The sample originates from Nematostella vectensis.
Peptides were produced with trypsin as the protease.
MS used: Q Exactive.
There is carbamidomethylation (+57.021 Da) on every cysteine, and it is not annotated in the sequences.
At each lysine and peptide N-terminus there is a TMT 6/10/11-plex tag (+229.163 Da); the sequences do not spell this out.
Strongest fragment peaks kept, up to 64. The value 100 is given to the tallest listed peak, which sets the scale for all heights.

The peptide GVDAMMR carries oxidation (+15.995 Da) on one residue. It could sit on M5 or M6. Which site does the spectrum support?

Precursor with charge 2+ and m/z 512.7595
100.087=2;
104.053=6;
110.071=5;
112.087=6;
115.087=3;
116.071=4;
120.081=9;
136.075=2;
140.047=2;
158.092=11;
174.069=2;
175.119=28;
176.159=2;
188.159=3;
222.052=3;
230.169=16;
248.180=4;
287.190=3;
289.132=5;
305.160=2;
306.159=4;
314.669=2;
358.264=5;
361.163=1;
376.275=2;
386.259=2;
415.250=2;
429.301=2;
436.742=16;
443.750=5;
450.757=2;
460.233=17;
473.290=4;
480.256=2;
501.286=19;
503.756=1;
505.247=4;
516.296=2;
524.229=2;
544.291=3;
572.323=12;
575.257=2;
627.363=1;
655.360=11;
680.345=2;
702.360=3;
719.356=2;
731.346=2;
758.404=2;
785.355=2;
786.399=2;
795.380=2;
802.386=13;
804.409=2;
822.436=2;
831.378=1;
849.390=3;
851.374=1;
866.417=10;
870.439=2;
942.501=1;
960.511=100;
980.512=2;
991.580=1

GVDAM(ox)MR, modified at M5. M5 fits y2 at 306.159 and b5 at 719.356; the alternative, M6, fails to.

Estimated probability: 0.99
Marked peaks: 175.12 y1; 306.16 y2; 524.23 y4; 287.19 b1; 386.26 b2; 501.29 b3; 572.32 b4; 719.36 b5; 158.09 y1-NH3; 289.13 y2-NH3; 460.23 y4-CH4SO; 575.26 y5-CH4SO; 655.36 b5-CH4SO; 786.40 b6-CH4SO; 358.26 a2; 473.29 a3; 503.76 parent-H2O 2+; 104.05 immonium M; 112.09 immonium R-NH3; 230.17 cleaved tag